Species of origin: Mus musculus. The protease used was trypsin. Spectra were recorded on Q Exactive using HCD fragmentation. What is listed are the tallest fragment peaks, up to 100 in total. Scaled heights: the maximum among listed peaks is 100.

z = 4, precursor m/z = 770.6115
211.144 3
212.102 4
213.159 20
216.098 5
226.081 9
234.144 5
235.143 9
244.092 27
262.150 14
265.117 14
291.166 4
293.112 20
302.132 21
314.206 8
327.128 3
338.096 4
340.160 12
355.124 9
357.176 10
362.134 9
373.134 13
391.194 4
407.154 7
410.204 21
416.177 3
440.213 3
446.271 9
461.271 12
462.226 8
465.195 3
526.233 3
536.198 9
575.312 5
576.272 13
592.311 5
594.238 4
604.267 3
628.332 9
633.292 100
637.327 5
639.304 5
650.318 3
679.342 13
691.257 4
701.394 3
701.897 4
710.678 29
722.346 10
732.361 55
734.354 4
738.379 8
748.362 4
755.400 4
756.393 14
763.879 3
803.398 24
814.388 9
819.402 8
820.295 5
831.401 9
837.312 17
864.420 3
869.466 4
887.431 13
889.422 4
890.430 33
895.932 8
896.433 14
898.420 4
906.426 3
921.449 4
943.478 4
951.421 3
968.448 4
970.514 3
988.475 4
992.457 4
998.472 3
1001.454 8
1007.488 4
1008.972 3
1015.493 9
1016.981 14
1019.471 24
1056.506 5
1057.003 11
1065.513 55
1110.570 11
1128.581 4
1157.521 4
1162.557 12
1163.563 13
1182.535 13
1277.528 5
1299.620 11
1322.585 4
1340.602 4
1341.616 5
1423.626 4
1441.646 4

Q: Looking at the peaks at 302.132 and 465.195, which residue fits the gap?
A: The peaks are 163.063 apart, matching tyrosine (Y) with residue mass 163.063.

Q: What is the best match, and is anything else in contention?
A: SDVYENEIPGGQYTNLHFQAHSMGLGSK, 0.99

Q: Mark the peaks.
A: y(2)+ 234.144, y(3)+ 291.166, y(5)+ 461.271, y(6)+ 592.311, y(7)+ 679.342, y(9)+ 887.431, y(10)+ 1015.493, y(11)+ 1162.557, y(12)+ 1299.620, y(12)++ 650.318, y(14)++ 763.879, y(15)++ 814.388, y(16)++ 895.932, y(18)++ 988.475, y(19)++ 1016.981, y(20)++ 1065.513, y(20)+++ 710.678, y(21)+++ 748.362, b(3)+ 302.132, b(4)+ 465.195, b(5)+ 594.238, b(7)+ 837.312, b(26)++ 1423.626, y(10)-NH3+ 998.472, y(20)-H2O++ 1056.506, y(20)-NH3++ 1057.003, b(6)-NH3+ 691.257, b(7)-NH3+ 820.295, internal PGG 212.102, internal PGGQ 340.160, internal ENE-H2O 355.124, internal NEI 357.176, internal ENE 373.134, internal YEN 407.154, internal YENE 536.198, internal PGGQYT 604.267, y(16)++ 13C 896.433, y(11)+ 13C 1163.563

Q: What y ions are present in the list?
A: y2, y3, y5, y6, y7, y9, y10, y11, y12, y14, y15, y16, y18, y19, y20 and y21.

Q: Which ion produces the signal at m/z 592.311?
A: The identity of the m/z 592.311 peak is y(6)+: the last 6 residues (MGLGSK), charge 1+.

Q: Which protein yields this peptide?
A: Pyruvate carboxylase, mitochondrial (Pc, Q05920), residues 859 to 886 (other genes whose proteins hold it: 1).

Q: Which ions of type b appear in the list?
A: b3, b4, b5, b7 and b26.